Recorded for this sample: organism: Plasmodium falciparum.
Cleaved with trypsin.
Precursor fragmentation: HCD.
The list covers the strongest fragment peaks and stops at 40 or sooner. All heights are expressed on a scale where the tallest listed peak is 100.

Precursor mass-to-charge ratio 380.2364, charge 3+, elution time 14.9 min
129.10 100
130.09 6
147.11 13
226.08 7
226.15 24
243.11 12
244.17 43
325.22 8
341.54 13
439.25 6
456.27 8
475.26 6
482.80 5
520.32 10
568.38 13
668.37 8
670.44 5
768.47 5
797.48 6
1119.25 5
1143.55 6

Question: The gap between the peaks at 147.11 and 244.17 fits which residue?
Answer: Peak-to-peak difference 97.06; matches proline (P), residue mass 97.05.

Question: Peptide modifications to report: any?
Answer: No modifications to list.

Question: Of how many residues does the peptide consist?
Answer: The peptide is 10 residues long.

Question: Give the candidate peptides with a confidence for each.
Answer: VKNQTPKVPK
Reliability: near certain
Other possibilities: -

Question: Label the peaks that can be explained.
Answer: y1 147.11; y2 244.17; y5 568.38; y7 797.48; y8(2+) 456.27; y9(2+) 520.32; b6 668.37; y1-18 129.10; y1-17 130.09; y2-18 226.15; y3-18 325.22

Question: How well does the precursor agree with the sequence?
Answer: Error +0.3 ppm vs. calculated m/z 380.2363.

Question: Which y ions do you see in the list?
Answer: y1, y2, y5, y7, y8 and y9.

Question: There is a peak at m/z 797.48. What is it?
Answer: mz=797.48; ion=y7; description=the last 7 residues (QTPKVPK), charge 1+